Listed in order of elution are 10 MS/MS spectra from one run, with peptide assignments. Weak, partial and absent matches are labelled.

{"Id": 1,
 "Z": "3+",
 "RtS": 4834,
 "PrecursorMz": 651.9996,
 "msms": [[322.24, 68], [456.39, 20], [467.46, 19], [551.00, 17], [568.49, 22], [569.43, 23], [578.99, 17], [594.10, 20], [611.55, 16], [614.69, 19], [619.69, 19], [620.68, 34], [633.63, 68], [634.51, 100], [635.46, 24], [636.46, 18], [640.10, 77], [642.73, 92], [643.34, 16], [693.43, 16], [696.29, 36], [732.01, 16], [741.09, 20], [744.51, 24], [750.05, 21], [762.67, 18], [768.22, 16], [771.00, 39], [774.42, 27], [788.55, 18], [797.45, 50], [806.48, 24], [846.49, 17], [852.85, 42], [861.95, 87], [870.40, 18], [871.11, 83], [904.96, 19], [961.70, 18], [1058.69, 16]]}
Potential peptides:
  NVEILNEDETTQTALQK[Label:13C(6)15N(2)] (secure)
Calculated mass: 1952.9782 Da | Bonds covered: 7 of 16 | Protein match: Large ribosomal subunit protein bL17 (rplQ, A6QJ65) | Precursor neutral mass: 1952.977 Da
Interpreted peaks:
456.39 → b4
467.46 → y4
568.49 → y5
569.43 → b5
693.43 → y12^2
741.09 → y13-18^2
744.51 → b13^2
750.05 → y13^2
771.00 → b14-18^2
797.45 → y7
806.48 → y14^2
871.11 → y15^2

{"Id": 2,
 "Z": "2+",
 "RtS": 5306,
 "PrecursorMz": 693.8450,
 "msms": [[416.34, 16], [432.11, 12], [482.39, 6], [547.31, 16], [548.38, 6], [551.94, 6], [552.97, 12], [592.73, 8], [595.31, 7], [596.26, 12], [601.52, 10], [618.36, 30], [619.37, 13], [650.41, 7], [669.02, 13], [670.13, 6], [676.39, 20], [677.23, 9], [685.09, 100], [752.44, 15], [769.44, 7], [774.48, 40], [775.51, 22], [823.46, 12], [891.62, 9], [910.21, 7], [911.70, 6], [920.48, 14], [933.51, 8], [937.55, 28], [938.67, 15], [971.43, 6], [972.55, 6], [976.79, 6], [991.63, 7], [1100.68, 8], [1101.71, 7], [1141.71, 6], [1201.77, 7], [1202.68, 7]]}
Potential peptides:
  [Carbamidomethyl]-GATYYGVAMGLAR (uncertain)
Precursor neutral mass: 1385.675 Da
Interpreted peaks:
416.34 → y4
432.11 → b4-18
547.31 → y5
548.38 → y5 iso1
595.31 → b5-18
596.26 → b5-17
601.52 → y11^2
618.36 → y6
619.37 → y6 iso1
685.09 → precursor-18^2
769.44 → b7
774.48 → y8
775.51 → y8 iso1
920.48 → y9-17
937.55 → y9
938.67 → y9 iso1
971.43 → b9
1100.68 → y10
1101.71 → y10 iso1
1141.71 → b11
1201.77 → y11

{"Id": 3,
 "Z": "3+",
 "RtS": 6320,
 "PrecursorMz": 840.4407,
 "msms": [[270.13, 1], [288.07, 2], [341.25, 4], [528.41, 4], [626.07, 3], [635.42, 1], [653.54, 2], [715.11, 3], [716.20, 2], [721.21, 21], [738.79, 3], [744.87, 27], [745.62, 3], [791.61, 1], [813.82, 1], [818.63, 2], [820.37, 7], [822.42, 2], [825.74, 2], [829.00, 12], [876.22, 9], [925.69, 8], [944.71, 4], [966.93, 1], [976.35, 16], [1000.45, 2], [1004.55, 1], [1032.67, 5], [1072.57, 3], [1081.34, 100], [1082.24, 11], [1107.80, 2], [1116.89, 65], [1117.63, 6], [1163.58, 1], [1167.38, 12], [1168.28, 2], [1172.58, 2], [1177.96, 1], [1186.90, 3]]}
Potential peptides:
  WTAPLTVDETVYAQSLTDK[Carbamidomethyl]PVK (uncertain)
  WTAPLTVDETVYAQSLTD[Carbamidomethyl]KPVK (outside chance)
Precursor neutral mass: 2518.300 Da
Interpreted peaks, assuming the first:
341.25 → b3-18
528.41 → y4
721.21 → y19^3
744.87 → y20^3 or y13-18^2
876.22 → y15^2
925.69 → y16^2
944.71 → y8
976.35 → y17^2
1032.67 → y18^2
1081.34 → y19^2
1107.80 → y20-18^2
1116.89 → y20^2
1167.38 → y21^2

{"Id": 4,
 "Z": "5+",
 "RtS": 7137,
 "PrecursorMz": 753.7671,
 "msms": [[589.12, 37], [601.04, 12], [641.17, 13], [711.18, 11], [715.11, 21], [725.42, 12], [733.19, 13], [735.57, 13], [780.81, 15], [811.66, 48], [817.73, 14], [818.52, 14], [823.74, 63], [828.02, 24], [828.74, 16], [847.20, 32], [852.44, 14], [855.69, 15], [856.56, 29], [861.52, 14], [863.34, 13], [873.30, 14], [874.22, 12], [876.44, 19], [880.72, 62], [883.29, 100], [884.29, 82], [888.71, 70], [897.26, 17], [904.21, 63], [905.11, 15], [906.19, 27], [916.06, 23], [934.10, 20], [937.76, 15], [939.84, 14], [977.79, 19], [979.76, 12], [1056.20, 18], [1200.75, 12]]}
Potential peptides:
  NVEIHDVESSKDLQDTFNAINGHPDVMHFVEVK isolated at M+1 (uncertain)
Precursor neutral mass: 3763.799 Da (M+1 peak)
Interpreted peaks:
601.04 → y10^2
811.66 → y14^2
847.20 → y15^2
855.69 → b15^2 or b23^3
904.21 → y16^2
906.19 → b16^2
977.79 → y17^2
979.76 → b17^2
1200.75 → y10

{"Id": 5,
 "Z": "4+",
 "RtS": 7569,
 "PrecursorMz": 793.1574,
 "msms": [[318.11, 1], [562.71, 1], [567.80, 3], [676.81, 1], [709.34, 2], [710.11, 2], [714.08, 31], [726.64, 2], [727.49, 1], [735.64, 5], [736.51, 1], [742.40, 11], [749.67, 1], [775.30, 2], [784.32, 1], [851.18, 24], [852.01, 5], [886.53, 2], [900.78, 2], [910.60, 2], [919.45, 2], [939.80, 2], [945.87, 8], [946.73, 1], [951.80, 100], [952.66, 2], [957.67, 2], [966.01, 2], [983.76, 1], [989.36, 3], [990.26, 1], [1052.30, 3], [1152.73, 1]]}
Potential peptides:
  GFIPVNDK[Label:13C(6)15N(2)]FETNVPNIYAIGDIATSHYR[Label:13C(6)15N(4)] (probable)
Calculated mass: 3168.5999 Da | Bonds covered: 4 of 27 | Protein match: Coenzyme A disulfide reductase (cdr, A6QFI1) | Precursor neutral mass: 3168.600 Da
Interpreted peaks:
567.80 → y15^3
735.64 → b13^2
851.18 → y15^2
919.45 → y24^3
945.87 → y25-18^3 or y25-17^3
951.80 → y25^3
989.36 → y26^3

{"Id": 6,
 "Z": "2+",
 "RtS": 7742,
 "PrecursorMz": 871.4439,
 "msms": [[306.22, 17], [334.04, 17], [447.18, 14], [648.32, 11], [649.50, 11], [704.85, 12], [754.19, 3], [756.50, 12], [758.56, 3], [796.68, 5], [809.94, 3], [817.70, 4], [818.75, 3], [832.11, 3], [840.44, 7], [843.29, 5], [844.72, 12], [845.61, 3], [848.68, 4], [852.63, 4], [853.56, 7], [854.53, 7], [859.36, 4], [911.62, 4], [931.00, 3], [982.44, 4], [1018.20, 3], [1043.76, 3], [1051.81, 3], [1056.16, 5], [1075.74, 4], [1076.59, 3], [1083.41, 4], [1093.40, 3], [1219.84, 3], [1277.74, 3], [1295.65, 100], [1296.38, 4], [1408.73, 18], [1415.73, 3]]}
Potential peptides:
  [Carbamidomethyl]-YIIPDTADFPYTIR (favoured)
Precursor neutral mass: 1740.873 Da
Interpreted peaks:
306.22 → a2
334.04 → b2
447.18 → b3
648.32 → y11^2
649.50 → y5
704.85 → y12^2
796.68 → y6
911.62 → y7
982.44 → y8
1083.41 → y9
1093.40 → b9
1277.74 → y11-18
1295.65 → y11
1408.73 → y12

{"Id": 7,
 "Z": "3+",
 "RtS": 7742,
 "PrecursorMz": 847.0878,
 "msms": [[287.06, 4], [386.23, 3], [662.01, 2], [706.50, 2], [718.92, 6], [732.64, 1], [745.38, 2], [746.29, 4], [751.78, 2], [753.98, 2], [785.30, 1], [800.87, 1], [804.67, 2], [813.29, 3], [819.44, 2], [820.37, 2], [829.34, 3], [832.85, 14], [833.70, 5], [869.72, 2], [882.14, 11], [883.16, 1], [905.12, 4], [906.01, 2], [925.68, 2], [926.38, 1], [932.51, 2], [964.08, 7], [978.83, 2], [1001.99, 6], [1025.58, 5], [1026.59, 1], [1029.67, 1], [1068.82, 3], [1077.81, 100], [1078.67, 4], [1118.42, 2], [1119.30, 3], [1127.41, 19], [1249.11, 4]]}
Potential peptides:
  [Carbamidomethyl]-NDVPTFAIC[Carbamidomethyl]HGPQILIDTDDLK (favoured)
  ND[Carbamidomethyl]VPTFAIC[Carbamidomethyl]HGPQILIDTDDLK (outside chance)
Precursor neutral mass: 2538.242 Da
Interpreted peaks, assuming the first:
287.06 → b2
386.23 → b3
706.50 → y6
718.92 → y19^3
813.29 → y14^2
819.44 → y7
869.72 → y15^2
905.12 → y16^2
978.83 → y17^2
1025.58 → b18^2
1077.81 → y19^2
1127.41 → y20^2

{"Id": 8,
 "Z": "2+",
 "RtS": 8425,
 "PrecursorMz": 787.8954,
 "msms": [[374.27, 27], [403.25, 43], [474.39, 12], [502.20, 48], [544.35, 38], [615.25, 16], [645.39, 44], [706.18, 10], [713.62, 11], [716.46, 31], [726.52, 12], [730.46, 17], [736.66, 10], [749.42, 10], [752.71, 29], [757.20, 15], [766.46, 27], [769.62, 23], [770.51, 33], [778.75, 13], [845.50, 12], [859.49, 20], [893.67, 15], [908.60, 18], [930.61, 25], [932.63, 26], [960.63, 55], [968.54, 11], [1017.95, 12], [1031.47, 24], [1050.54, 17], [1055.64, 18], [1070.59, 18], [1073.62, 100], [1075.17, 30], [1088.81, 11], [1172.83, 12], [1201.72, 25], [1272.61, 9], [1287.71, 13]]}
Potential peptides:
  [Delta:H(2)C(2)]-NFDVLDEATGLAQR (probable)
Calculated mass: 1573.7736 Da | Bonds covered: 10 of 13 | Protein match: Alkyl hydroperoxide reductase C (ahpC, P0A0B5) | Precursor neutral mass: 1573.776 Da
Interpreted peaks:
374.27 → y3
403.25 → b3
502.20 → b4
544.35 → y5
615.25 → b5
645.39 → y6
716.46 → y7
730.46 → b6
778.75 → precursor-18^2
845.50 → y8
859.49 → b7
930.61 → b8
960.63 → y9
1031.47 → b9
1055.64 → y10-18
1070.59 → b10-18
1073.62 → y10
1172.83 → y11
1201.72 → b11
1272.61 → b12
1287.71 → y12

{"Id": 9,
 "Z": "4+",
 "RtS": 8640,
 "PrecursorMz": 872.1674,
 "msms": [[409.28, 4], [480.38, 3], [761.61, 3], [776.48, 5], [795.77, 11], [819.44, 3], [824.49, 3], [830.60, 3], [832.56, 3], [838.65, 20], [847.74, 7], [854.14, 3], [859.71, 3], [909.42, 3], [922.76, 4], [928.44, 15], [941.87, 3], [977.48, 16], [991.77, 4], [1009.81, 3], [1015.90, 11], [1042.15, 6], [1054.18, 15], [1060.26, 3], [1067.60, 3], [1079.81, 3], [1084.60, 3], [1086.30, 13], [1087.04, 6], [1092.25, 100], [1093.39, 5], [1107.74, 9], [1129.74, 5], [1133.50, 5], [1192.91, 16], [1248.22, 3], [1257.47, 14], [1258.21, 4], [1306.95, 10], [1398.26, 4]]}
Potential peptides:
  VLNDDFGLVEGLMTTIH[Carbamidomethyl]AYTGDQNTQDAPHR (uncertain)
  VLNDDFGLVEGLMTTIHAYTGD[Carbamidomethyl]QNTQDAPHR (outside chance)
  VLNDDFGLVEGLMTTIHAYTGDQNTQD[Carbamidomethyl]APHR (outside chance)
Precursor neutral mass: 3484.640 Da
Interpreted peaks, assuming the first:
409.28 → y3
480.38 → y4
776.48 → y20^3
795.77 → y21^3
824.49 → y7
838.65 → y22^3
928.44 → y25^3
977.48 → y26^3
991.77 → y17^2
1015.90 → y27^3
1042.15 → y18^2
1054.18 → y28^3
1084.60 → b10-18
1092.25 → y29^3
1107.74 → y19^2
1129.74 → y30^3
1192.91 → y21^2
1248.22 → y22-18^2
1257.47 → y22^2
1306.95 → y23^2

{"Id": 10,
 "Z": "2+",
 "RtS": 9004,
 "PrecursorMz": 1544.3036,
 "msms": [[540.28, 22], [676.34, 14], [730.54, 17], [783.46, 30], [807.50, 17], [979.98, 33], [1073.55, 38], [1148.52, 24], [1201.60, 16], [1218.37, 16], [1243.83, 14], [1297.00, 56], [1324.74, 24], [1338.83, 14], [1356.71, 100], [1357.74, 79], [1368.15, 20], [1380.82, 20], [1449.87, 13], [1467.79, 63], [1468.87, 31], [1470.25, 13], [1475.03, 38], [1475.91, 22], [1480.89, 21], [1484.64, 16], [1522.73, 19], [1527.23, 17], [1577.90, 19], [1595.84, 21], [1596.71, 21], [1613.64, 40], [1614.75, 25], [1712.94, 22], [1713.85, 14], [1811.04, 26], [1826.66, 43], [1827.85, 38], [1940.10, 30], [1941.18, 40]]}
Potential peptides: none found
Precursor neutral mass: 3086.593 Da

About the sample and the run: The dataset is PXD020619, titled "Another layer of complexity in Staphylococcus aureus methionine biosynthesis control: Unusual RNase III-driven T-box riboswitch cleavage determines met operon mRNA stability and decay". The biological material was derived from Staphylococcus aureus subsp. aureus str. Newman. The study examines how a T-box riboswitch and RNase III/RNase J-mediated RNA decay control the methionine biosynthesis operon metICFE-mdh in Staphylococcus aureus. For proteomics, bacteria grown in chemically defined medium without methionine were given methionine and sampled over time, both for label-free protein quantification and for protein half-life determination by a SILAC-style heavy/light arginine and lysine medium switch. The protein sample was treated with trypsin for digestion. The method of fragmentation was CID. Low-resolution MS/MS; allow 0.5 m/z on fragment masses.